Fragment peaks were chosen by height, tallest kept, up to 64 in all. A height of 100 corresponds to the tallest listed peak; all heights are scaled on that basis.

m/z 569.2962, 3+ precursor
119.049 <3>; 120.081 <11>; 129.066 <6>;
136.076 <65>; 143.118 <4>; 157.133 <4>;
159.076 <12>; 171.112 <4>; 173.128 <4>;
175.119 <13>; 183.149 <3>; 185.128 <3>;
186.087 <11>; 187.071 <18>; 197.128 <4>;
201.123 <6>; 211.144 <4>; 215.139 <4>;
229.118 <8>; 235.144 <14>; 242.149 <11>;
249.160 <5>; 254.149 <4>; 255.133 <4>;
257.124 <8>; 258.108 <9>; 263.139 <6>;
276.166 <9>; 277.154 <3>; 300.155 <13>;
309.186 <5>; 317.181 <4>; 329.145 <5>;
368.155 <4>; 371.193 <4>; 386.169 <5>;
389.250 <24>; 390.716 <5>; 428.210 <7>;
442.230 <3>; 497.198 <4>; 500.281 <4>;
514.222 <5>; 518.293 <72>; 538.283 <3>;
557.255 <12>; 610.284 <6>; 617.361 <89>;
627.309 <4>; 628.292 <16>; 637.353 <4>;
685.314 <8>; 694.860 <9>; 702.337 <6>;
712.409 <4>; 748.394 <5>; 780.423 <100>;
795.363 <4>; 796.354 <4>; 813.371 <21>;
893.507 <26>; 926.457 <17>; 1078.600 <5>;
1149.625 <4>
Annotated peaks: 175.119 y1 | 276.166 y2 | 389.250 y3 | 518.293 y4 | 617.361 y5 | 309.186 y5(2+) | 780.423 y6 | 390.716 y6(2+) | 893.507 y7 | 1149.625 y10 | 187.071 b2 | 300.155 b3 | 428.210 b4 | 557.255 b5 | 628.292 b6 | 685.314 b7 | 813.371 b8 | 926.457 b9 | 500.281 y4-18 | 694.860 y12-18(2+) | 610.284 b6-18 | 795.363 b8-18 | 796.354 b8-17 | 159.076 a2 | 129.066 int. AG | 157.133 int. AL-28 | 185.128 int. AL | 186.087 int. GQ | 197.128 int. LT-18 | 201.123 int. VE-28 | 215.139 int. LT | 229.118 int. VE | 235.144 int. YV-28 | 242.149 int. LQ | 249.160 int. IY-28 | 257.124 int. AGQ | 258.108 int. QE | 263.139 int. YV | 277.154 int. IY | 329.145 int. QEA | 371.193 int. LQE | 386.169 int. QEAG | 442.230 int. ALQE | 136.076 imm. Y
Sequence: DALQEAGQIYVELTR
Estimated probability: 99%
Runners-up: none
Mods: none
Molecular formula: C74H120N20O26
Monoisotopic mass: 1704.8683 Da
Bonds covered: 13 of 14
Order not shown by the fragments: D1-A2

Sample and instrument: Recorded for this sample: organism: Synechococcus; treatment: cyanophage infection. Digestion of the proteins employed trypsin. Instrument used: Q Exactive. Fragmentation used: HCD.